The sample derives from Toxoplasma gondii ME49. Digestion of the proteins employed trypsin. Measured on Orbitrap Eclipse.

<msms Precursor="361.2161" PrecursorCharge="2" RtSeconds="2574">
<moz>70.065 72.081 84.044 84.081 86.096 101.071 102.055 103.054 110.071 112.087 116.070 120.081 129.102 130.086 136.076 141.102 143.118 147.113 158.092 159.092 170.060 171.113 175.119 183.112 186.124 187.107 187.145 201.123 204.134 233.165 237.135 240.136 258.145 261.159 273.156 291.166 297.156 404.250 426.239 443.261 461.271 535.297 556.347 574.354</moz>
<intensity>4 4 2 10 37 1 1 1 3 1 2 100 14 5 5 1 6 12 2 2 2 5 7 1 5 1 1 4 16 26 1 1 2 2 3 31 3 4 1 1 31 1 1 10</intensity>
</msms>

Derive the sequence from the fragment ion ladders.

Converting the precursor at m/z 361.2161 (2+) to neutral mass gives 720.418 Da.

y series, read from the C-terminus, beginning at water plus a proton (19.018):
y1 147.113: +128.095 = K
y2 204.134: +57.021 = G
y3 291.166: +87.032 = S
y4 404.250: +113.084 = L/I
y5 461.271: +57.021 = G
y6 574.354: +113.083 = L/I
Taking the last y ion from MH+ leaves 147.07 = F

FLGLSGK matches; calculated mass 720.417 Da. The masses do not tell L from I, so that choice is not read from the ladders.

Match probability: 99%
Annotated peaks:
* 120.081 = F immonium
* 86.096 = L/I immonium
* 291.166 = y3
* 461.271 = y5
* 233.165 = a2
* 204.134 = y2
* 129.102 = y1-H2O
* 147.113 = y1
* 574.354 = y6
* 84.081 = K-NH3 immonium
* 143.118 = internal LG-CO
* 130.086 = y1-NH3
* 186.124 = y2-H2O
* 171.113 = internal LG
* 404.250 = y4
* 201.123 = internal LS
* 273.156 = y3-H2O
* 261.159 = b2
* 258.145 = internal GLS
* 443.261 = y5-H2O
* 240.136 = internal GLS-H2O
* 187.107 = y2-NH3
* 183.112 = internal LS-H2O
* 556.347 = y6-H2O